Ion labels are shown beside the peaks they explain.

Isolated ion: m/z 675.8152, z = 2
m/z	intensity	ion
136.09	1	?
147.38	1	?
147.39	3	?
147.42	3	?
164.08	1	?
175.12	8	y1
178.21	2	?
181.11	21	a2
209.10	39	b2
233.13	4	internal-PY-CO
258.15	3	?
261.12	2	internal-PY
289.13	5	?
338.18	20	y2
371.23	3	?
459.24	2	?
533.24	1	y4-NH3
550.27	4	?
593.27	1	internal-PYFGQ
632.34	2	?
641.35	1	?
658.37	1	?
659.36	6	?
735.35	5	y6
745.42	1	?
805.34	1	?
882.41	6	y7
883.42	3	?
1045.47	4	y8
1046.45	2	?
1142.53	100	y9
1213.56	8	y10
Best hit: HAPYFGQPDYR - secure, 99%
Molecular formula: C63H83N17O17
Theoretical neutral mass: 1349.6153 Da
Precursor mass error: +0.4 ppm
Matched intensity: 83%
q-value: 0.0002
Observed mass: 1349.616 Da
Order taken from the database: G6-D9

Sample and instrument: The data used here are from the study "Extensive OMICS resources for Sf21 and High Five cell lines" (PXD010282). The study covers Spodoptera frugiperda and Trichoplusia ni. The sample: strain: High Five; material: cells; extract: tryptic peptides, high pH reversed-phase prefractionated; method: MaxQuant Andromeda peak list, HCD FTMS. The protease used was trypsin. Where isotope peaks gave a fragment's charge, it was converted to its singly charged m/z.